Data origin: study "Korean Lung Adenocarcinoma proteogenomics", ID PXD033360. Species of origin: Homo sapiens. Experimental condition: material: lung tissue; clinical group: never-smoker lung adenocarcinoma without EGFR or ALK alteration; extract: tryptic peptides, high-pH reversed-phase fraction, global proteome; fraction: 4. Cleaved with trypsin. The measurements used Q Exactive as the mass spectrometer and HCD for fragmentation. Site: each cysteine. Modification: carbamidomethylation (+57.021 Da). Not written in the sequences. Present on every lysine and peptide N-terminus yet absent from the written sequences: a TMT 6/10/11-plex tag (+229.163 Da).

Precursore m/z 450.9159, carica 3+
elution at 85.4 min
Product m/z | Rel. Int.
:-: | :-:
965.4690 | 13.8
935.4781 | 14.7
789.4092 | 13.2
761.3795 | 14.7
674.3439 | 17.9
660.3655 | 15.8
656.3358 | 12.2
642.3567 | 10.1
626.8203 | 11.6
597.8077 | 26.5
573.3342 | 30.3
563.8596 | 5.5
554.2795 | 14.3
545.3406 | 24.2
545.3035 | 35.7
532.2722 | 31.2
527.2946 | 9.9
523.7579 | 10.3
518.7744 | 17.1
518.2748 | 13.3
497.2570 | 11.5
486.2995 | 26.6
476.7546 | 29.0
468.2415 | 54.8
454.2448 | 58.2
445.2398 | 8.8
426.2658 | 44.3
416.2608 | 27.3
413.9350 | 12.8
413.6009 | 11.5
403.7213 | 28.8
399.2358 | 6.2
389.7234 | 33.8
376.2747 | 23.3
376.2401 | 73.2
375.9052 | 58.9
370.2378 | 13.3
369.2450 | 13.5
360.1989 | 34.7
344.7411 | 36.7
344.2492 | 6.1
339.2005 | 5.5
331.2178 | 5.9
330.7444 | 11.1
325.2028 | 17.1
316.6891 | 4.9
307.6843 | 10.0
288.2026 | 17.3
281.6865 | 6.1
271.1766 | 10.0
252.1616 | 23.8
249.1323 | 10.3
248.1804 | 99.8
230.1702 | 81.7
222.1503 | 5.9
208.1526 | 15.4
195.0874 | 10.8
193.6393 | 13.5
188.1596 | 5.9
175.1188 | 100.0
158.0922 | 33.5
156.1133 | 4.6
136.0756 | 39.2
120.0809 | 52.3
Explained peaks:
120.08	imm F
158.09	y1-NH3+
175.12	y1+
193.64	b1++
222.15	b2++
230.17	tag ion
271.18	y2-NH3+
288.20	y2+
339.20	b4++
399.24	y3-NH3+
403.72	b5++
416.26	y3+
426.27	b2-NH3+
445.24	p-NH3+++
468.24	b6++
523.76	b7-NH3++
527.29	y4-H2O+
532.27	b7++
545.30	y4+
573.33	b3-NH3+
656.34	y5-H2O+
660.37	b4-NH3+
674.34	y5+
761.38	y6+
789.41	b5-NH3+
935.48	b6+
965.47	y8+
Peptide: RGFSEEQLR
Chance of being right: 0.99
Modified residues: only the fixed ones
Elemental formula: C55[13C]4H96N17[15N]O18
Monoisotopic mass: 1349.7255 Da
Share of listed intensity explained: 46%
Bond coverage: 8 of 8
Source protein: Transgelin-3 (TAGLN3, Q9UI15)
Residues: 160-168
Precursor neutral mass: 1349.726 Da
Order not shown by the fragments: none